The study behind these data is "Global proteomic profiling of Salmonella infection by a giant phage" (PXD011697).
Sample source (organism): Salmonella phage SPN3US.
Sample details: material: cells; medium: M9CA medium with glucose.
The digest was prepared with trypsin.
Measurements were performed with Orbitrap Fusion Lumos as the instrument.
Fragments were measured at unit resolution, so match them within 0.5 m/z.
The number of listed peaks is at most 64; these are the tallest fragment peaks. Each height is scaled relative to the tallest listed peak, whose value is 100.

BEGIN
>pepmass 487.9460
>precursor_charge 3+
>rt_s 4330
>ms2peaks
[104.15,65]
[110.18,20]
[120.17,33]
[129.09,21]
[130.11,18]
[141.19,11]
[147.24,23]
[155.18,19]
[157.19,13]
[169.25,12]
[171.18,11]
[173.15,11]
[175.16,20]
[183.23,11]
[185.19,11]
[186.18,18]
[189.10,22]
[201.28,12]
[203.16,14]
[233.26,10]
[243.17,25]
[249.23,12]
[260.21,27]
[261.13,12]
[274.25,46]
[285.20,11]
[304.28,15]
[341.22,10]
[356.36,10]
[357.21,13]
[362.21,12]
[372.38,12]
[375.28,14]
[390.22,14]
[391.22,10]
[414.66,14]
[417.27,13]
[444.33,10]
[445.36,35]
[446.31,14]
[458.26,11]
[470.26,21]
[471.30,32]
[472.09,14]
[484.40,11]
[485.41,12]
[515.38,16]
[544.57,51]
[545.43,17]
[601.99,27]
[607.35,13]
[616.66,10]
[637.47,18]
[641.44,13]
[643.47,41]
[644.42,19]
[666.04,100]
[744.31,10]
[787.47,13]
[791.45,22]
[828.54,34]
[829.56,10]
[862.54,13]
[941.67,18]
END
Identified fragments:
* 104.15 = immonium M
* 120.17 = immonium F
* 147.24 = y1
* 189.10 = b2
* 243.17 = y2-NH3 or b3-NH3
* 260.21 = y2 or b3
* 357.21 = b4-NH3
* 445.36 = y4
* 446.31 = y4 isotope
* 471.30 = y8++
* 544.57 = y5 or y9++
* 601.99 = b11++ or y10++
* 637.47 = y11++
* 643.47 = y6
* 644.42 = y6 isotope
* 666.04 = y12++
* 828.54 = y7
* 829.56 = y7 isotope
* 941.67 = y8
Peptide matches:
1. MGANFLK[Carbamidomethyl]VVGQIK	fairly confident
Elemental formula: C66H112N18O17S
Calculated monoisotopic mass: 1460.8174 Da
Error: -0.8 ppm
Matched intensity: 49%
Cleavages seen: 7 of 12
Neutral mass: 1460.816 Da
Order taken from the database: A3-F5, G10-I12